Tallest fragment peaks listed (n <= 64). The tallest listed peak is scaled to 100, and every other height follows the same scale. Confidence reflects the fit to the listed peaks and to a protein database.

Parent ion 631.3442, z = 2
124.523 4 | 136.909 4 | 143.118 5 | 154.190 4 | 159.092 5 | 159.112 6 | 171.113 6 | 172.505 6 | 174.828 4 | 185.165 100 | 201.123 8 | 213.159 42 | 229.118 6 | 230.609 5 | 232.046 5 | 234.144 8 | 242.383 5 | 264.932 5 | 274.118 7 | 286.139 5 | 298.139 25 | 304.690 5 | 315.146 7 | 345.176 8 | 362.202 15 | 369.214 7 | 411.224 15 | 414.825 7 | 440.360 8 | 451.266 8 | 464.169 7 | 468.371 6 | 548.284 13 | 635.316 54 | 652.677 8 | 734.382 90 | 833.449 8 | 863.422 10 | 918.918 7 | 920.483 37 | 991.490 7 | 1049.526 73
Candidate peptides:
- LVESVVSWQSK, 99%
Modifications: none
Elemental formula: C57H92N14O18
Calculated mass: 1260.6714 Da
Precursor error: +1.9 ppm
Share of listed intensity explained: 75%
Backbone bonds with an ion: 8 of 10
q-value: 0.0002
Protein: Cell surface protein (THSYN_22190, A0A2K8UIC0)
Residues: 335-345
Precursor neutral mass: 1260.674 Da
Stretches of unproven order: L1-V2, S10-K11
Annotated peaks:
- 159.092: immonium W
- 185.165: a2
- 201.123: VE-CO internal
- 213.159: b2
- 229.118: VE internal
- 234.144: y2
- 274.118: SW internal
- 315.146: WQ internal
- 345.176: y3-NH3
- 362.202: y3
- 411.224: b4-H2O
- 548.284: y4
- 635.316: y5
- 734.382: y6
- 833.449: y7
- 920.483: y8
- 1049.526: y9

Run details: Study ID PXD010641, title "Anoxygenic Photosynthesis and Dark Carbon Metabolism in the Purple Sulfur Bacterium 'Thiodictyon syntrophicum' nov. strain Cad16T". The sample comes from Candidatus Thiodictyon syntrophicum str. Cad16. Conditions of this sample: strain: Cad16T; genome: GCA_002813775.1; material: cells from in situ dialysis bag culture; medium: autotrophic Pfennig's medium II; setting: Lake Cadagno chemocline, in situ. Proteolytic enzyme: trypsin. The instrument in this experiment was Q Exactive; ions were fragmented by HCD.